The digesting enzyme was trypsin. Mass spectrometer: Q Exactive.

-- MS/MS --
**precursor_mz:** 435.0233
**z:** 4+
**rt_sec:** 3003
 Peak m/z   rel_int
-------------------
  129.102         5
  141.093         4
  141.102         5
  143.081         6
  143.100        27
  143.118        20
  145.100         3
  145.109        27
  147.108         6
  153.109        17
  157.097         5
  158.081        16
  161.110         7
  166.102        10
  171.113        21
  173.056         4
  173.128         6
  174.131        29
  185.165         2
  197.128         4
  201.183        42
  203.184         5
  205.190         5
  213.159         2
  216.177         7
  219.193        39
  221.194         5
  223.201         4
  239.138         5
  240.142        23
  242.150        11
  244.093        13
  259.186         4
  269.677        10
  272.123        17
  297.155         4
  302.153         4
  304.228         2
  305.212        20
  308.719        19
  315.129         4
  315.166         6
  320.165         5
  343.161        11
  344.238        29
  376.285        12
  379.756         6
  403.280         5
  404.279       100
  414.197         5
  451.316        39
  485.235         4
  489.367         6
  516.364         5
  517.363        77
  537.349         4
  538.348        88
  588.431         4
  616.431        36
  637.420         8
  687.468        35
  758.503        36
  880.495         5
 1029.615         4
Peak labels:
404.279  b1
538.348  y2
517.363  b2
451.316  y1
758.503  b5
616.431  b3
687.468  b4
171.113  internal-VA
143.118  internal-VA-CO
305.212  tag ion
272.123  internal-VGD
244.093  internal-GDA
376.285  a1
242.150  internal-VAA
343.161  internal-AVGD
269.677  y2²⁺
637.420  y3
143.081  internal-AA
489.367  a2
129.102  internal-VG-CO
157.097  internal-VG
880.495  y6
173.056  internal-GD
588.431  a3
1029.615  b8
185.165  internal-IV-CO
213.159  internal-IV
Peptide call: [iTRAQ8plex]-VIVAAVGDAVSK[iTRAQ8plex] (99%)
Chemical formula: C64[13C]14H137N19[15N]2O22
Mass error: -0.9 ppm
Share of listed intensity explained: 60%
Bonds covered: 10 of 11
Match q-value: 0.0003
Protein: Hemoglobin subunit alpha (Q8JH84)
Organism: Ctenopharyngodon idella
Residues whose order the peaks leave open: G7-D8